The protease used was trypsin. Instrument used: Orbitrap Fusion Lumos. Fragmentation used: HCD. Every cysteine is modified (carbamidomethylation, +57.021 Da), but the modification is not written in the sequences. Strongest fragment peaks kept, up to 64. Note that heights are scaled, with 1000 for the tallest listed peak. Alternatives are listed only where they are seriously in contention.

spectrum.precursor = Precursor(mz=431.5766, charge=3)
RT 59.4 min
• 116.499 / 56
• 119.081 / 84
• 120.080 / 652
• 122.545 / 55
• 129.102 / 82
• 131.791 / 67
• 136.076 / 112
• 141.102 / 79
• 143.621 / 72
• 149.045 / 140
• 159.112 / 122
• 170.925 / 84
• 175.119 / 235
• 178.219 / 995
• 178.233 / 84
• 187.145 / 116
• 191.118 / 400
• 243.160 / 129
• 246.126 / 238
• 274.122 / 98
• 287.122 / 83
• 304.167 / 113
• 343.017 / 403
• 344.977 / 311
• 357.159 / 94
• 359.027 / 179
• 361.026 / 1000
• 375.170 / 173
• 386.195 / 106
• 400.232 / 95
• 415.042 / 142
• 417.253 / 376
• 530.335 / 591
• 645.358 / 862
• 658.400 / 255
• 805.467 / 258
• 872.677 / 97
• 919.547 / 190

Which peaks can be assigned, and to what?
175.119 y1; 417.253 y2; 530.335 y3; 658.400 y4; 805.467 y5; 375.170 b3; 400.232 y2-NH3; 357.159 b3-H2O; 187.145 a2; 120.080 imm. F

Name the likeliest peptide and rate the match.
LTCLFQIK(gg)R
Reliability: 0.99